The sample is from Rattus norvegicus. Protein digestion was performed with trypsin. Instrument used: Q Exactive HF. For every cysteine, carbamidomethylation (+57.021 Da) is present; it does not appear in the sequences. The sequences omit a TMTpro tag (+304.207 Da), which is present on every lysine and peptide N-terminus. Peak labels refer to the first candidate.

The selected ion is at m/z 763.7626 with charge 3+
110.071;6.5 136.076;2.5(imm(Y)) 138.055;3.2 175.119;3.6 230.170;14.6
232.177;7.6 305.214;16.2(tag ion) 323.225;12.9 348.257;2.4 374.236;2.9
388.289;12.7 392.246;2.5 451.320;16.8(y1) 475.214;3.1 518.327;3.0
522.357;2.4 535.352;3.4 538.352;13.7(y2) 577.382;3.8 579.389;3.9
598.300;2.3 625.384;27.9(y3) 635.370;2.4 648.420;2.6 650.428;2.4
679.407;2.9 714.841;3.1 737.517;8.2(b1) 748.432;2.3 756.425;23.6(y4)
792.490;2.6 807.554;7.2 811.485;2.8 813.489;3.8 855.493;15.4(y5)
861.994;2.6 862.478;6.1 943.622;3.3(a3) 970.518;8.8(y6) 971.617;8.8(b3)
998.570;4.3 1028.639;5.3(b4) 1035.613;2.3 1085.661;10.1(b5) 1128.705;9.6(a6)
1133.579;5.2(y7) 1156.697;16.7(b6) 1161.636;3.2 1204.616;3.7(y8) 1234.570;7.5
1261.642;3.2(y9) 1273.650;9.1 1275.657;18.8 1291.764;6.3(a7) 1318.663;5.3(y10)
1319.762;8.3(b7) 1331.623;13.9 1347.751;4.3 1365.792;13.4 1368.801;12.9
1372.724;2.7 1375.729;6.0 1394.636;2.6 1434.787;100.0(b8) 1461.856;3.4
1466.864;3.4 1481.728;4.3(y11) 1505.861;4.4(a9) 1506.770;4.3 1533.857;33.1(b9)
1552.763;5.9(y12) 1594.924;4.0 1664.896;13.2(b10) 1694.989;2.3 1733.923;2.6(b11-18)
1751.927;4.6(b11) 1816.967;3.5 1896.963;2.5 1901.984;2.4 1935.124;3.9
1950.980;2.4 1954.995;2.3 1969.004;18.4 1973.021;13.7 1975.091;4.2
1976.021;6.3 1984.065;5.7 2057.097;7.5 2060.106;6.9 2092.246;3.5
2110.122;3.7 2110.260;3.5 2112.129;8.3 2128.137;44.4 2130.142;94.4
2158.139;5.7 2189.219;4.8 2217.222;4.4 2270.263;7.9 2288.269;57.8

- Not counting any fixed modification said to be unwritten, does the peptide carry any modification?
  No, nothing to report.

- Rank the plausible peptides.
  KAYGGAYDVMSSK - secure, 99%

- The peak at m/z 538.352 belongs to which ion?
  What appears at m/z 538.352 is y2, namely the last 2 residues (SK), charge 1+.

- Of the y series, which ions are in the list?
  y1, y2, y3, y4, y5, y6, y7, y8, y9, y10, y11 and y12.

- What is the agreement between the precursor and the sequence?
  The error is +0.1 ppm relative to the theoretical m/z of 763.7625.

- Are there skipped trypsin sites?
  The missed-cleavage count is 1, with no cut after K1.